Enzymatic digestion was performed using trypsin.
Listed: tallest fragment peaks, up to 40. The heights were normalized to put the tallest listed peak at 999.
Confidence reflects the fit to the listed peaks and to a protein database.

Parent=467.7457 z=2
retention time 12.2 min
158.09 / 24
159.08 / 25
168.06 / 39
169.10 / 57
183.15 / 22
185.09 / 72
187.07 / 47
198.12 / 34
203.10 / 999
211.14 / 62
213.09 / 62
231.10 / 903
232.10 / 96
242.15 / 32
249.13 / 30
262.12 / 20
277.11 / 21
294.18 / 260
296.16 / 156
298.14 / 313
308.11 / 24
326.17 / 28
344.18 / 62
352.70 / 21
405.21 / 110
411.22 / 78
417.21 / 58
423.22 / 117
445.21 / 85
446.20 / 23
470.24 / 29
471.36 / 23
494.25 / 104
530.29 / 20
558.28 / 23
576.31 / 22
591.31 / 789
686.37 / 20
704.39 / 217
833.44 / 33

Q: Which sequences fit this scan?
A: TELPAEFK
Estimated probability: 99%
Runners-up: none

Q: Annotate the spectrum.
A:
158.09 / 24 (?)
159.08 / 25 (?)
168.06 / 39 (?)
169.10 / 57 (internal-PA)
183.15 / 22 (internal-LP-CO)
185.09 / 72 (?)
187.07 / 47 (?)
198.12 / 34 (?)
203.10 / 999 (a2)
211.14 / 62 (internal-LP)
213.09 / 62 (b2-H2O)
231.10 / 903 (b2)
232.10 / 96 (?)
242.15 / 32 (?)
249.13 / 30 (?)
262.12 / 20 (?)
277.11 / 21 (?)
294.18 / 260 (y2)
296.16 / 156 (y5^2)
298.14 / 313 (internal-PAE)
308.11 / 24 (?)
326.17 / 28 (b3-H2O)
344.18 / 62 (b3)
352.70 / 21 (y6^2)
405.21 / 110 (y3-H2O)
411.22 / 78 (?)
417.21 / 58 (?)
423.22 / 117 (y3)
445.21 / 85 (internal-PAEF)
446.20 / 23 (?)
470.24 / 29 (?)
471.36 / 23 (?)
494.25 / 104 (y4)
530.29 / 20 (?)
558.28 / 23 (?)
576.31 / 22 (?)
591.31 / 789 (y5)
686.37 / 20 (?)
704.39 / 217 (y6)
833.44 / 33 (y7)

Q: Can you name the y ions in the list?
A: y2, y3, y4, y5, y6 and y7.

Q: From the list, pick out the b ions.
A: b2 and b3.

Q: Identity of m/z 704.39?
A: m/z: 704.39 | Ion: y6 | Description: the last 6 residues (LPAEFK), charge 1+

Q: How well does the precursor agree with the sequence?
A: The deviation from the calculated m/z of 467.7477 is -4.2 ppm.